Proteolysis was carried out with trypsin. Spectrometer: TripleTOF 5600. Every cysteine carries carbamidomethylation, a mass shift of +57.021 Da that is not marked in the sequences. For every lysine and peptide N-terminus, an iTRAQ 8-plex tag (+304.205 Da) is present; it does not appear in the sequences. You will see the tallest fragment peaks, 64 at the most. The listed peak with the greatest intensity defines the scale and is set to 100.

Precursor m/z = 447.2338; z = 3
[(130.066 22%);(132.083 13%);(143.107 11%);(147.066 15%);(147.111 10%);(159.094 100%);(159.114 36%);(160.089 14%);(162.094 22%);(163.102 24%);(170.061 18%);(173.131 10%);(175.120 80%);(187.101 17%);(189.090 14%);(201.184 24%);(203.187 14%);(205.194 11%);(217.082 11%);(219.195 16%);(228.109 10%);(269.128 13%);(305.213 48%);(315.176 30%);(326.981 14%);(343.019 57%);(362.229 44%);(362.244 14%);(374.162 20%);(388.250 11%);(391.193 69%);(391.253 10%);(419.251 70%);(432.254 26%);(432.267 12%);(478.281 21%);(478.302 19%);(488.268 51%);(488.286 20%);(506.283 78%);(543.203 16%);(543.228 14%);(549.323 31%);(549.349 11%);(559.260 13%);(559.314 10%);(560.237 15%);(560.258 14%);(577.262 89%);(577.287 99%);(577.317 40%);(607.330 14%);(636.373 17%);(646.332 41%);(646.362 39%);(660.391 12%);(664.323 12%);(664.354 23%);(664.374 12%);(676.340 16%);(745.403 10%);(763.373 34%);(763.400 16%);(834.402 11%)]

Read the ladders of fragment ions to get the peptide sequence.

Neutral mass 1338.680 Da (precursor m/z 447.2338, 3+).

We read the y series from the C-terminus, starting from water plus a proton (19.018):
y1 175.120: +156.102 = R
y3 391.193: +216.073 = possibly D + T, or E + S
y4 577.262: +186.069 = W
y5 676.340: +99.078 = V
y6 763.373: +87.033 = S
y7 834.402: +71.029 = A
Beyond the last y ion, up to the whole peptide (MH+): 505.28 = possibly N + S, after taking off the terminal +304.21

b ladder, starting at 1.007 for a proton, read from the N-terminus:
b1 362.229: +361.222 = G with the terminal +304.21
b2 419.251: +57.022 = G
b3 506.283: +87.032 = S
b4 577.317: +71.034 = A
b5 664.354: +87.037 = S

Combined: GGSASVW[gap 216.073]R. These steps give only the mass of each gap.

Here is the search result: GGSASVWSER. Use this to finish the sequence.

216.073 = SE (calculated 216.075)
Its calculated mass is 1338.683 Da, and the precursor gives 1338.680.

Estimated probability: 99%
Assignments:
- immonium W, 159.09
- y1, 175.12
- whole tag, 305.21
- b1, 362.23
- y3-17, 374.16
- y3, 391.19
- a2, 391.25
- b2, 419.25
- a3, 478.30
- b3-18, 488.27
- b3, 506.28
- a4, 549.32
- y4-18, 559.26
- b4-18, 559.31
- y4-17, 560.24
- y4, 577.26
- b4, 577.32
- b5-18, 646.33
- b5, 664.35
- y5, 676.34
- b6-18, 745.40
- y6, 763.37
- y7, 834.40